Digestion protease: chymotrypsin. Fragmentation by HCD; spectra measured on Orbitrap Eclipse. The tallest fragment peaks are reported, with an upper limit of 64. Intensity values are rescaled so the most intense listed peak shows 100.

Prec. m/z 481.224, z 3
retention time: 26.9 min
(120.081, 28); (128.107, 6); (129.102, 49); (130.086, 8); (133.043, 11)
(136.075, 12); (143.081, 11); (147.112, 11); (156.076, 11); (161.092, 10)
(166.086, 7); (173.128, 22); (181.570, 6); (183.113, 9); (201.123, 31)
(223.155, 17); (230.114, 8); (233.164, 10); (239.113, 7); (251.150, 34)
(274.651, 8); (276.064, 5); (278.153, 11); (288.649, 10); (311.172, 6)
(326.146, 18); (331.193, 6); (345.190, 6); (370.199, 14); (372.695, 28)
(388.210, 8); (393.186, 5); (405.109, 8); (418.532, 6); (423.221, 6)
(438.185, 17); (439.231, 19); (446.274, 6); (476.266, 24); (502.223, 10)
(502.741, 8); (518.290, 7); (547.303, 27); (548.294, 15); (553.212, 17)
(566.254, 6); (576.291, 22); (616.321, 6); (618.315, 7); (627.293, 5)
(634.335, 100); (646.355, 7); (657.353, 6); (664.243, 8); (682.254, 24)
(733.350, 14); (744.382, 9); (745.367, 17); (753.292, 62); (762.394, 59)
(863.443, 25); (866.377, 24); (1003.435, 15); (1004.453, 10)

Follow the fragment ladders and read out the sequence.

The uncharged mass of the precursor at m/z 481.224 (3+) is 1440.650 Da.

y ladder, starting at 19.018 for water plus a proton, read from the C-terminus:
y1 147.112: +128.094 = K
y2 278.153: +131.041 = M
y3 438.185: +160.032 = C(+57.02)
y4 553.212: +115.027 = D
y5 682.254: +129.042 = E
y6 753.292: +71.038 = A
y7 866.377: +113.085 = L/I
y8 1003.435: +137.058 = H
Delta (MH+ - last y): 438.22 = a gap, left open

With a proton (1.007) as the starting point, the b ladder from the N-terminus reads:
b ion 326.146: +325.139 = a gap, left open
b ion 439.231: +113.085 = L/I
b ion 576.291: +137.060 = H

From these steps alone: [325.139 Da]LHLAEDC[Carbamidomethyl]MK. Each L may be isoleucine.

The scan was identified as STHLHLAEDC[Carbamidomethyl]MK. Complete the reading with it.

Gap 325.139 -> STH (325.139)
Whole peptide: calculated 1440.649 Da, measured 1440.650.

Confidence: 99%
Peak assignments: y1-H2O = 129.102, y1-NH3 = 130.086, imm(C(cam)) = 133.043, y1 = 147.112, a2 = 161.092, y2 = 278.153, b5 2+ = 288.649, b3 = 326.146, b6 2+ = 345.190, internal-HLH = 388.210, internal-EDC[Carbamidomethyl] = 405.109, y10 3+ = 418.532, y3 = 438.185, b4 = 439.231, y8 2+ = 502.223, b9 2+ = 502.741, a5 = 548.294, y4 = 553.212, b5 = 576.291, y10 2+ = 627.293, y5-H2O = 664.243, y5 = 682.254, y6 = 753.292, y7 = 866.377, y8 = 1003.435